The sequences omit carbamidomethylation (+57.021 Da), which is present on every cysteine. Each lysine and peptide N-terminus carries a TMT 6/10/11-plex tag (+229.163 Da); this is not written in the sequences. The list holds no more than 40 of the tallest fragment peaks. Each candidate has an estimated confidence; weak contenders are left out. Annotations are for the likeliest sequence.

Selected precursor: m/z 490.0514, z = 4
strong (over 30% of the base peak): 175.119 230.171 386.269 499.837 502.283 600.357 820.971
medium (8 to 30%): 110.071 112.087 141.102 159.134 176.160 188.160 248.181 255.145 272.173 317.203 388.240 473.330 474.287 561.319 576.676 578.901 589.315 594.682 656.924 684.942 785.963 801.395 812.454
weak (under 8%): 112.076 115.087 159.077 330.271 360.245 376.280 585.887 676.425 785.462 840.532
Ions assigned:
y1 +R	175.119
y2 +P	272.173
y6(2+)	578.901
y6(3+)	386.269
y8(2+) +PD	684.942
b1 +S	317.203
b2 +A	388.240
b3 +N	502.283
b4 +S	589.315
b6 +PD	801.395
y2-NH3	255.145
y8-NH3(2+)	676.425
a2	360.245
a3	474.287
a4	561.319
R-NH3 immonium	112.087
cleaved tag	230.171
Peptide: SANSPDGKKLPR
Estimated probability: 0.99
Close rivals: nothing close
Chemical formula: C77[13C]12H152N21[15N]3O24
Monoisotopic mass: 1956.1725 Da
Mass error: +2.0 ppm
Bonds covered: 7 of 11
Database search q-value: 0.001

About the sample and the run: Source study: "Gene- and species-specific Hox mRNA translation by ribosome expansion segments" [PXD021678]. The sample was prepared from Mus musculus. The study asks how a stem-loop in the 5' UTR of mouse Hoxa9 mRNA recruits ribosomes through rRNA expansion segment ES9S. RNA-protein complexes were pulled down with 4xS1m-aptamer fusion RNAs (Hoxa9 elements P3 and P4 in C3H/10T1/2 cell lysate; Hoxa9 IRES180 and an unrelated viral IRES in E11.5 embryo lysate) against an aptamer-only control, and quantified by TMT 6plex. Sample details: strain: C3H/10T1/2; material: cell lysate; extract: 4xS1m aptamer RNA pulldown, RNase A eluate. The protease here was trypsin. Instrument used: LTQ Orbitrap Elite. Fragmentation used: HCD.